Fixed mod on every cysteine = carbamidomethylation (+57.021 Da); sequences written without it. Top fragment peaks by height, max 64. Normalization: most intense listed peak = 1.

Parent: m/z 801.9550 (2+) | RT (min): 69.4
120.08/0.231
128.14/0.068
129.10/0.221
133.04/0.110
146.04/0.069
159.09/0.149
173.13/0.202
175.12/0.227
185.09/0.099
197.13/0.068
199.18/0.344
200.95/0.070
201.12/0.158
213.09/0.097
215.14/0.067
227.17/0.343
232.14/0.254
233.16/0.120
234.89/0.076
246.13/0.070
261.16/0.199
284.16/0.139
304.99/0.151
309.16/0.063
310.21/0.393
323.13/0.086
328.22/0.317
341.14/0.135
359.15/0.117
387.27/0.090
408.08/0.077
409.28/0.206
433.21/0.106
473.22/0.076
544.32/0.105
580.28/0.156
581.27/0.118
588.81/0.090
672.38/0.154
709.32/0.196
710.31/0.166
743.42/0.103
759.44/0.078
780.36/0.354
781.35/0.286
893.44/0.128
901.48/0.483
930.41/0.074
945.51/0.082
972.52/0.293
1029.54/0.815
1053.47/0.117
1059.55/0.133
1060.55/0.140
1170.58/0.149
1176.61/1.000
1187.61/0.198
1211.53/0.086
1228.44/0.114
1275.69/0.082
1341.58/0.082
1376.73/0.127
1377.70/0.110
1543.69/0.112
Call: LITVFGATGAQGGGVVR - near certain, 99%
Modifications: none; Chemical formula: C71H119N21O21; Calculated mass: 1601.8889 Da; Error: +4.1 ppm; Intensity explained: 51%; Observed mass: 1601.895 Da; Residues whose order the peaks leave open: T8-G9, G12-V16
Peak assignments:
  175.12 y1+
  544.32 y6+
  672.38 y7+
  743.42 y8+
  901.48 y10+
  972.52 y11+
  1029.54 y12+
  1176.61 y13+
  588.81 y13++
  1275.69 y14+
  1376.73 y15+
  227.17 b2+
  328.22 b3+
  310.21 b3-H2O+
  409.28 b4-H2O+
  199.18 a2+
  173.13 int. TV-CO
  197.13 int. IT-H2O
  201.12 int. TV
  215.14 int. IT
  120.08 immonium F
Looks chimeric with: ETQWGEKPSFGTCLAEFSNGR, charge 3, m/z 801.03; its peaks: y2+ 232.14, b3+ 359.15, y4+ 433.21, y5+ 580.28, y6+ 709.32, y7+ 780.36, y8+ 893.44, y9+ 1053.47

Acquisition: Protease used: trypsin. Mass spectrometer: Q Exactive HF-X. Fragmentation method: HCD.